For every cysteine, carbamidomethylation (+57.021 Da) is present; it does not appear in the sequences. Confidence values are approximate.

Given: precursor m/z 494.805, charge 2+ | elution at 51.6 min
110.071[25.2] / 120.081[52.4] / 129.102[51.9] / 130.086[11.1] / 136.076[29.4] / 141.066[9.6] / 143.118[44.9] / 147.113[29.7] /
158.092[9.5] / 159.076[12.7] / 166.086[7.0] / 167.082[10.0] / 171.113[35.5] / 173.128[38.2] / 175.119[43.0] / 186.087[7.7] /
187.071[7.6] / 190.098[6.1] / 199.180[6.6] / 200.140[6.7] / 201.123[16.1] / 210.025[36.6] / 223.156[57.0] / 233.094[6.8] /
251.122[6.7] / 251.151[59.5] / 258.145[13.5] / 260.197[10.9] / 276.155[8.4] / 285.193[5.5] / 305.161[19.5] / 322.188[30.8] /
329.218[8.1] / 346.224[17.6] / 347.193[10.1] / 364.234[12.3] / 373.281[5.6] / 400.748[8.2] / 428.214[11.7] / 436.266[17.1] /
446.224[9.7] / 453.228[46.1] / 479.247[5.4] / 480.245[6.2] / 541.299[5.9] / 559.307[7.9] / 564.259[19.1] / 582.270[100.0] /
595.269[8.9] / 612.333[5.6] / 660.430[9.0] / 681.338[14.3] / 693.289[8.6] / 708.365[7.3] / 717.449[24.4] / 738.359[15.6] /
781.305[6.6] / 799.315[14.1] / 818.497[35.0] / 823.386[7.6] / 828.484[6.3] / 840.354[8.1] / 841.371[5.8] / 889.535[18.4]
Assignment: VATGSSLIIK
Probability: 0.99
Close rivals: none
Modified residues: none; Monoisotopic mass: 987.5964 Da; Matched intensity: 25%; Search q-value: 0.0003; Neutral mass: 987.595 Da; Order not fixed by the main ion series: S5-L7
Ions assigned: 129.102 y1-18 | 130.086 y1-17 | 143.118 a2 | 147.113 y1 | 171.113 b2 | 260.197 y2 | 373.281 y3 | 400.748 y8-18(2+) | 436.266 y9-18(2+) | 660.430 y6 | 717.449 y7 | 818.497 y8 | 889.535 y9

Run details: The sample was digested using trypsin. Acquisition: HCD on Orbitrap Exploris 480.